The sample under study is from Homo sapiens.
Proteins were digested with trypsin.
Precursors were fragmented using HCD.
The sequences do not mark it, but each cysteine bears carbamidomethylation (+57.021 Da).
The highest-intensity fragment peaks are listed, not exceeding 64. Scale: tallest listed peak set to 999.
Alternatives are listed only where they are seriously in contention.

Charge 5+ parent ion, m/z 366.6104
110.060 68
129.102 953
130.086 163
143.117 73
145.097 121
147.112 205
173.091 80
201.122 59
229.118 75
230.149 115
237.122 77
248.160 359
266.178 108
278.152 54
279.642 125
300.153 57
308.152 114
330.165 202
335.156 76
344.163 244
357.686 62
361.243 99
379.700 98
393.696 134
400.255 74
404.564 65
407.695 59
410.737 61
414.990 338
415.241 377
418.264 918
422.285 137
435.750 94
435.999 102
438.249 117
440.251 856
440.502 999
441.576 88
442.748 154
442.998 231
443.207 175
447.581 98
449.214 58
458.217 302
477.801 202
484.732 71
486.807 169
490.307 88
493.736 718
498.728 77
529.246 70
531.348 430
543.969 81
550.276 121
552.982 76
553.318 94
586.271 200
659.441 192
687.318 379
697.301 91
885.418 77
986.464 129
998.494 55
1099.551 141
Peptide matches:
#1 ATYREHVEAIKIGLTK - 0.98
Mass error: -2.8 ppm
Intensity explained: 46%
Residues the ladder does not order: A1-T2, Y3-V7, A9-I10
Ions assigned: 129.102 (y(1)-H2O); 130.086 (y(1)-NH3); 145.097 (a(2)); 147.112 (y(1)); 173.091 (b(2)); 201.122 (y(4)-NH3++); 230.149 (y(2)-H2O); 248.160 (y(2)); 266.178 (y(5)++); 300.153 (internal VEA); 361.243 (y(3)); 400.255 (y(4)-H2O); 418.264 (y(4)); 422.285 (y(8)++); 449.214 (internal YRE); 477.801 (y(9)-H2O++); 484.732 (b(8)-H2O++); 486.807 (y(9)++); 493.736 (b(8)++); 531.348 (y(5)); 552.982 (y(14)+++); 553.318 (y(14)+++ M+1); 586.271 (internal YREH); 659.441 (y(6)); 986.464 (b(8))